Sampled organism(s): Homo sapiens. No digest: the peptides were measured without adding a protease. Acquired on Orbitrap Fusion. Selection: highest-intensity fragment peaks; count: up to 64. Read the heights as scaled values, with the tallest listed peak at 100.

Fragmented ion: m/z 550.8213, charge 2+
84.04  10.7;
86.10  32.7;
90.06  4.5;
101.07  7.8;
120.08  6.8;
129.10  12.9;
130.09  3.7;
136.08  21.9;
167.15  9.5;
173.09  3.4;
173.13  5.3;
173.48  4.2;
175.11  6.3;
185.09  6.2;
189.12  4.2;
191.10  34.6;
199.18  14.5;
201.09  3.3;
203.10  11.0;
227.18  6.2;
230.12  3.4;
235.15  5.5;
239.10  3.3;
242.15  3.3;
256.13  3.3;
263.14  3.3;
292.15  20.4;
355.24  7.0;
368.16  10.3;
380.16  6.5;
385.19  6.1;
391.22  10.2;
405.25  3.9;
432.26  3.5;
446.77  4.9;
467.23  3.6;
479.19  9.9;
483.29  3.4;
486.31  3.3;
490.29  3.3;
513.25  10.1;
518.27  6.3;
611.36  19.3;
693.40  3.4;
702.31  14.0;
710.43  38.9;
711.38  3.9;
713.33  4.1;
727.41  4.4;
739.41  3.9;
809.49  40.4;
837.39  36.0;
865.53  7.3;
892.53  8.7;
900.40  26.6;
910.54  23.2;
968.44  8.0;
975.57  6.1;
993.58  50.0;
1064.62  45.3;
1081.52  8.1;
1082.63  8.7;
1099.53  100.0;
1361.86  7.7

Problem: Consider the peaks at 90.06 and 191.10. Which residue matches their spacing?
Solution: The interval measures 101.04 and matches threonine (T), residue mass 101.05.

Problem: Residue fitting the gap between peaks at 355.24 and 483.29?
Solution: The gap equals 128.05 and corresponds to glutamine (Q), which has a residue mass of 128.06.

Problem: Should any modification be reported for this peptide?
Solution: None.

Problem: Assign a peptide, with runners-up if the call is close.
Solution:
* LIQQQVVTTA	99%

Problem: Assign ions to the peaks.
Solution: {"90.06": "y1", "191.10": "y2", "292.15": "y3", "391.22": "y4", "490.29": "y5", "227.18": "b2", "355.24": "b3", "483.29": "b4", "611.36": "b5", "710.43": "b6", "809.49": "b7", "910.54": "b8", "173.09": "y2-H2O", "693.40": "b6-NH3", "892.53": "b8-H2O", "993.58": "b9-H2O", "199.18": "a2", "385.19": "int. QQQ", "84.04": "Imm-Q-NH3", "86.10": "Imm-L/I", "101.07": "Imm-Q"}

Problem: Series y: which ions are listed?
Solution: y1, y2, y3, y4 and y5.